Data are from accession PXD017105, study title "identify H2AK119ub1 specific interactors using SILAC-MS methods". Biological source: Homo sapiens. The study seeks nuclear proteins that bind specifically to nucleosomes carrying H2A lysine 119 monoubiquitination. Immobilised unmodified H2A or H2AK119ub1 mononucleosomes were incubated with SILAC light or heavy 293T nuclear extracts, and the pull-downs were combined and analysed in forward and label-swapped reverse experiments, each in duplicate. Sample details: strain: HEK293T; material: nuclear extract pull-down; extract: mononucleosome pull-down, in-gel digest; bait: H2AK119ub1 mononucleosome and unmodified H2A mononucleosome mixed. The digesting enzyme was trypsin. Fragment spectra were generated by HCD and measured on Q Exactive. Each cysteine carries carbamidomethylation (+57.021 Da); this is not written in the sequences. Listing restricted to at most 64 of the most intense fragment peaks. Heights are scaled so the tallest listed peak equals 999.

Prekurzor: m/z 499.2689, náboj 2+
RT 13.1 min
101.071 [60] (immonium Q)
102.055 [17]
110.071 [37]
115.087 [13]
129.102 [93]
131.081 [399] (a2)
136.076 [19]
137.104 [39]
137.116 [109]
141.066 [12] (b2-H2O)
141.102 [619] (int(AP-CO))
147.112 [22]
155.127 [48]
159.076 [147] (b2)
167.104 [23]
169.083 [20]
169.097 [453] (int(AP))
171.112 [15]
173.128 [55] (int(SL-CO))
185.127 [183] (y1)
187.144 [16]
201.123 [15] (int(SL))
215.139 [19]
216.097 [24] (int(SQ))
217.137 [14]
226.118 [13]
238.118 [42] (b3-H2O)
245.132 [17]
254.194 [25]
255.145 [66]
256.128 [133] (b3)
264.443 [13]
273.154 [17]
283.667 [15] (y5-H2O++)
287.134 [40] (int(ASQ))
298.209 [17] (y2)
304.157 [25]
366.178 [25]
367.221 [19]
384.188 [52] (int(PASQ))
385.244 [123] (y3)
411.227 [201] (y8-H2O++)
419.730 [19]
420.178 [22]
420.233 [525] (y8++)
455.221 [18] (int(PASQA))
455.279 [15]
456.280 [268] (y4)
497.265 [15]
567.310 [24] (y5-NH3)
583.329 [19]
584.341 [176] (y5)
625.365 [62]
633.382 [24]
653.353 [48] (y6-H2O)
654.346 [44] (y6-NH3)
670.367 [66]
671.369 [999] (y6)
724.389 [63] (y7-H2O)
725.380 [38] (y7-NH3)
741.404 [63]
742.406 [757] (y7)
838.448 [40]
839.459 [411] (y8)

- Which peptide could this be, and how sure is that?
  SAPASQASLR(+10) (confidence 99%)

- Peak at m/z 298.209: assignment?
  The ion y2 gives the peak at m/z 298.209; it corresponds to the last 2 residues (LR), charge 1+.

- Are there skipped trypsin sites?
  No missed cleavages.